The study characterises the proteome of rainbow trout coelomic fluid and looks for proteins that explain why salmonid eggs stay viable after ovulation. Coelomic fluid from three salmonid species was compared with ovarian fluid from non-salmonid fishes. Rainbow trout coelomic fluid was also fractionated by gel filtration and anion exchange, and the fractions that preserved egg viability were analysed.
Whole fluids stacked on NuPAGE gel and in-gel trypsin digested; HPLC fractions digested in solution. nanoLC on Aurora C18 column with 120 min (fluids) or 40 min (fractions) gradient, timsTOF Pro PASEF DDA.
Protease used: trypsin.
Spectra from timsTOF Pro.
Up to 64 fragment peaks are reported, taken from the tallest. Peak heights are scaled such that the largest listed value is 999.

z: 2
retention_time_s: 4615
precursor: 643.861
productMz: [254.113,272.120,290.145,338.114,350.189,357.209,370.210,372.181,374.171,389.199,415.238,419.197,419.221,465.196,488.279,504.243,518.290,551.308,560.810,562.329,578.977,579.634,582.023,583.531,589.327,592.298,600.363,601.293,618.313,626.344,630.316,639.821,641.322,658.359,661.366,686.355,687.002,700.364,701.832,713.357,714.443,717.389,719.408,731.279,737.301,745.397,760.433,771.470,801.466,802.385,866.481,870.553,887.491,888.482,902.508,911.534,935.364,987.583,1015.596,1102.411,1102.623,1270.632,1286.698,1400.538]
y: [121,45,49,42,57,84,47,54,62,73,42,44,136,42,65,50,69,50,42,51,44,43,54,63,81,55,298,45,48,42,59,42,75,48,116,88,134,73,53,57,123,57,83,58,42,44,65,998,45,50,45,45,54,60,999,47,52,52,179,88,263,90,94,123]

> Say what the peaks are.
[(902.508, "y8"), (771.470, "y7"), (1102.623, "y10"), (1015.596, "y9"), (714.443, "y6"), (254.113, "b3-H2O"), (686.355, "b7"), (488.279, "y4"), (372.181, "y3-NH3"), (290.145, "y2"), (658.359, "a7"), (272.120, "b3"), (415.238, "int. IMGI")]

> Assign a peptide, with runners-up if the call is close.
1. SPSIMGILVVDR (confidence 99%)

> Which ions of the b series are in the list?
b3 and b7.

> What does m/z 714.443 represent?
Ion y6 is the peak at m/z 714.443: the last 6 residues (ILVVDR), charge 1+.

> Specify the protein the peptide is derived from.
Polypeptide N-acetylgalactosaminyltransferase (A0A8C7RY46, Oncorhynchus mykiss), residues 342 to 353 (other genes whose proteins hold it: 9).